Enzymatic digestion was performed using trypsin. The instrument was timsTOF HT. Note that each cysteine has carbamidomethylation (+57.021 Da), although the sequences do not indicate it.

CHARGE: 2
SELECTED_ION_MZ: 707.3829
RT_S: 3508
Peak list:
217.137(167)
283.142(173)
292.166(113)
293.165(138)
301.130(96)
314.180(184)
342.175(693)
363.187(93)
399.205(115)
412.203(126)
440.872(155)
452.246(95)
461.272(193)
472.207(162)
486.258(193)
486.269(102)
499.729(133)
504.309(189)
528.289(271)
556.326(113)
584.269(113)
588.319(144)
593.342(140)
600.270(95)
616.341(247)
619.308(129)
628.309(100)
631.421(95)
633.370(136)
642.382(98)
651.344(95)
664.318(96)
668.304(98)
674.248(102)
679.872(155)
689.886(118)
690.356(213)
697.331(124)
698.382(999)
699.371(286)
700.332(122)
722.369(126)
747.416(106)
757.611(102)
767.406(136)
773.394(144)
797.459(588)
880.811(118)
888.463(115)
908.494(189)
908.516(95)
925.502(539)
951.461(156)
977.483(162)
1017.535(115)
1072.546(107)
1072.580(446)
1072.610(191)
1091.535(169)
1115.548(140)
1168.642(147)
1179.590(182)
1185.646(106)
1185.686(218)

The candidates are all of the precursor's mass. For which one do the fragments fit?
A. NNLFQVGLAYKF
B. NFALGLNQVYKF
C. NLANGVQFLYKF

The answer is NNLFQVGLAYKF, option A.

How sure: 99%
Labelled peaks:
292.166 → int. YK
314.180 → a3
342.175 → b3
528.289 → y4
593.342 → y10++
600.270 → b5-NH3
698.382 → y6
773.394 → b7
797.459 → y7
908.494 → y8-NH3
925.502 → y8
1072.580 → y9
1168.642 → y10-NH3
1185.686 → y10